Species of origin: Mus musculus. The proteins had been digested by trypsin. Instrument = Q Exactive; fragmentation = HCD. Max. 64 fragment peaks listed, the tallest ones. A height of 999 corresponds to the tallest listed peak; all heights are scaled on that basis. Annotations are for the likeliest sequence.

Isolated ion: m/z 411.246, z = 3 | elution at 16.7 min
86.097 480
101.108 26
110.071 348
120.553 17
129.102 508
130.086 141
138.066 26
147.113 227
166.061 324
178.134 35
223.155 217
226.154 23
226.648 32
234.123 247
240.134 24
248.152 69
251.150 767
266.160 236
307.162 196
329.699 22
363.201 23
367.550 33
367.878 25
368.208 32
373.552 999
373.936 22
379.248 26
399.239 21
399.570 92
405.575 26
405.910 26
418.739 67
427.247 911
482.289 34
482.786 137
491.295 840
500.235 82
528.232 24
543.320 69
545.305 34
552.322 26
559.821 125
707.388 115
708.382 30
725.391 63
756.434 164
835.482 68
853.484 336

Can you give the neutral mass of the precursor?
The value is 1230.716 Da, the product of (m/z − 1.00728) and 3.

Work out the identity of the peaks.
- y9+++, 373.55
- y7++, 427.25
- y8++, 491.30
- b2, 251.15
- y1-H2O, 129.10
- imm L/I, 86.10
- imm H, 110.07
- y7, 853.48
- internal HK, 266.16
- y1, 147.11
- a2, 223.16
- y6, 756.43
- y1-NH3, 130.09
- y8-NH3++, 482.79
- y9++, 559.82
- internal PPRVQE, 707.39
- y7-H2O, 835.48
- y7-NH3++, 418.74
- y8-H2O++, 482.29
- b3, 379.25
- parent-NH3+++ isotope, 405.91
- imm K, 101.11
- parent-NH3+++, 405.58
- internal KP, 226.15

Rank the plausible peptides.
{"LHKPPRVQEK": "99%"}